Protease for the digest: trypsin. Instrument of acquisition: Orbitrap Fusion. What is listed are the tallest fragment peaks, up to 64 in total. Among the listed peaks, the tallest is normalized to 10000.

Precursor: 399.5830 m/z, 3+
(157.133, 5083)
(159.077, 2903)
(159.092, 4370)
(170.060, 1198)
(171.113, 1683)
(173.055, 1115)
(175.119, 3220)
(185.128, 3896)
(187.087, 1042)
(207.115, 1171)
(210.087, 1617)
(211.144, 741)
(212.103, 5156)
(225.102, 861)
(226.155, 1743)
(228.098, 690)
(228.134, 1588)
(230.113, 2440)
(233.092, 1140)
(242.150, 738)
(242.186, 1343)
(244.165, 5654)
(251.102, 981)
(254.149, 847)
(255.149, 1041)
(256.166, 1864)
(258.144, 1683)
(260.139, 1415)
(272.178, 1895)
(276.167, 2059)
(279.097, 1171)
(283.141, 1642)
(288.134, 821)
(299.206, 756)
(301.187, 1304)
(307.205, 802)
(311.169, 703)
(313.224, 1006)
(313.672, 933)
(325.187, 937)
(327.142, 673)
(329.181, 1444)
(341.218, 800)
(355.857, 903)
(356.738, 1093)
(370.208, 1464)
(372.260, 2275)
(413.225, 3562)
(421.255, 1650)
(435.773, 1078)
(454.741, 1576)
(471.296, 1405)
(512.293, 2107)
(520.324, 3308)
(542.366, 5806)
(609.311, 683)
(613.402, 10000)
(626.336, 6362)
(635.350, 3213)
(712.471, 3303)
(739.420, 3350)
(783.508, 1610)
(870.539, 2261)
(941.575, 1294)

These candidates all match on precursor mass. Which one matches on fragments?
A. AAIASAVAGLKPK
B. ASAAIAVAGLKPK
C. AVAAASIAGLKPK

Chosen: A (AAIASAVAGLKPK).

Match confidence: 0.99
Fragment annotation: {"y2+": 244.165, "y3+": 372.260, "y5+": 542.366, "y6+": 613.402, "y6++": 307.205, "y7+": 712.471, "y7++": 356.738, "y8+": 783.508, "y9+": 870.539, "y9++": 435.773, "y10+": 941.575, "y10++": 471.296, "b3+": 256.166, "y2-H2O+": 226.155, "int. ASA-H2O": 212.103, "int. VAG": 228.134, "int. ASA": 230.113, "int. AVA": 242.150, "int. SAV": 258.144, "int. GLK": 299.206, "int. ASAV": 329.181, "int. VAGL": 341.218}